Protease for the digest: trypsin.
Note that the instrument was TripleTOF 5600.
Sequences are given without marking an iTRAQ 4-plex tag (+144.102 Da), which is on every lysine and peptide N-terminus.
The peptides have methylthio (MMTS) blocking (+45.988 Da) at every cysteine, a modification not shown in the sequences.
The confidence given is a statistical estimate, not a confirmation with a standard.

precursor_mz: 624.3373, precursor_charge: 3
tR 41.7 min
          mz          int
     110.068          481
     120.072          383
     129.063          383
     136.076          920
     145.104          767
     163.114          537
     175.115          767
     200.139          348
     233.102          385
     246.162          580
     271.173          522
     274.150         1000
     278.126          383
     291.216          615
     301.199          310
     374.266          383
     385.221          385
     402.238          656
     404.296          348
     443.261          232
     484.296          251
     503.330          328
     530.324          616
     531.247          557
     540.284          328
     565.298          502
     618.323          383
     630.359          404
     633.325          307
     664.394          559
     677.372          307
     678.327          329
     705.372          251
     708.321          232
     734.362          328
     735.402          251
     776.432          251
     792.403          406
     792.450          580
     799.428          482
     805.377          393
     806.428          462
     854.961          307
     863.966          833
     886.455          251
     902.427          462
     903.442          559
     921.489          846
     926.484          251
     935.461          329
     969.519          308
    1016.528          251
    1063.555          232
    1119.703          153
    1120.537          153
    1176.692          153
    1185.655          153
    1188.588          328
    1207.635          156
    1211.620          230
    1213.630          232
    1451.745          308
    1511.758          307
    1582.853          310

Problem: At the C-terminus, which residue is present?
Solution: Arginine, i.e. R.

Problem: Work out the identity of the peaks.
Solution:
m/z 136.076: imm. Y
m/z 271.173: y2-NH3
m/z 274.150: b1
m/z 385.221: y3-NH3
m/z 402.238: y3
m/z 531.247: b3
m/z 540.284: b6 2+
m/z 565.298: y4
m/z 618.323: p-H2O 3+
m/z 677.372: int. EQFK
m/z 678.327: b4
m/z 792.403: b10 2+
m/z 792.450: y6
m/z 799.428: y11 2+
m/z 921.489: y7
m/z 1207.635: b7
m/z 1451.745: b9-H2O

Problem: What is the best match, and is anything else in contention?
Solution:
  EEQFKEQVYNLR	very high

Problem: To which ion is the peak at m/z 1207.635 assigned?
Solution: It is b7 at m/z 1207.635: the first 7 residues (EEQFKEQ), charge 1+.

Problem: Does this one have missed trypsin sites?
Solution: 1 missed, following K5.

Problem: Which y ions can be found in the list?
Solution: y3, y4, y6, y7 and y11.